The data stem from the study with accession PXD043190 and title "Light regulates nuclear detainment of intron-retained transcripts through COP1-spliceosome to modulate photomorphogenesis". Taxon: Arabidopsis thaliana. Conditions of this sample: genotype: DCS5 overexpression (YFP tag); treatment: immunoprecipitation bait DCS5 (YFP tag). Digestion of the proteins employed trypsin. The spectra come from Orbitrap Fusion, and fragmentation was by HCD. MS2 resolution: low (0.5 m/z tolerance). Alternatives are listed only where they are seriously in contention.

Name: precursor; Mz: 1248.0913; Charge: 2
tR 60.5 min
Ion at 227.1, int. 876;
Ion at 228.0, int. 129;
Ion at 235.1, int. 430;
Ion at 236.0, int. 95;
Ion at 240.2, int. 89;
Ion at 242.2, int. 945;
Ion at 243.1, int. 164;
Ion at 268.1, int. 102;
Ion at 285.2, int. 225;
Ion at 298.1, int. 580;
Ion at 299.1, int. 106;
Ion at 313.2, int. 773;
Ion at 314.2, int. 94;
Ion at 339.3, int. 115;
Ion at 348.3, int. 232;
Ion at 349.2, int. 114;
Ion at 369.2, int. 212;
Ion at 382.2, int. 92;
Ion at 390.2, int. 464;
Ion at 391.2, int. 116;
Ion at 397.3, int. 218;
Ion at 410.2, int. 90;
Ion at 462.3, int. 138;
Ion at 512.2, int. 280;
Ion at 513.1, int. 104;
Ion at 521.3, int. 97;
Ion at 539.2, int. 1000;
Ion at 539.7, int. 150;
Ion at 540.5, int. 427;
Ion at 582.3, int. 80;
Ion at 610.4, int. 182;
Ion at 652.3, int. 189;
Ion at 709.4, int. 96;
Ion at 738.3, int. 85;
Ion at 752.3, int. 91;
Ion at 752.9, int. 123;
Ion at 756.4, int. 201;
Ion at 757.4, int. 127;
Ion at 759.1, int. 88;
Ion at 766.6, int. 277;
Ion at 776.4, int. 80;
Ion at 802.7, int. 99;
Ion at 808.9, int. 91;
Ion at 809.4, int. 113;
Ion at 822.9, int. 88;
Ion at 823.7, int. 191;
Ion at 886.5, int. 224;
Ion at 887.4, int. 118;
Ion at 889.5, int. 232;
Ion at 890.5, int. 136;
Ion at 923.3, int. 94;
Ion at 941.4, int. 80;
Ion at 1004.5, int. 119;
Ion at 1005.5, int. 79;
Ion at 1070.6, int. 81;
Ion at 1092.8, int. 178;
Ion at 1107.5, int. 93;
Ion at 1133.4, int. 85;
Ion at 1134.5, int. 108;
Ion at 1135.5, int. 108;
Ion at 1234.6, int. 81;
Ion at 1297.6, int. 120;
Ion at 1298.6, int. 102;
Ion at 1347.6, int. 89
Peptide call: AGLAPAEVDEDGKEINPHIPEYM (prob. 80%)
Measured neutral mass: 2494.168 Da
Ions assigned:
* 242.2 = b3
* 285.2 = a4
* 313.2 = b4 or y2
* 382.2 = a5
* 410.2 = b5
* 521.3 = y4-H2O
* 539.2 = y4
* 582.3 = a7
* 610.4 = b7
* 652.3 = y5
* 709.4 = b8
* 886.5 = y7
* 887.4 = y7 isotope
* 1107.5 = b12-H2O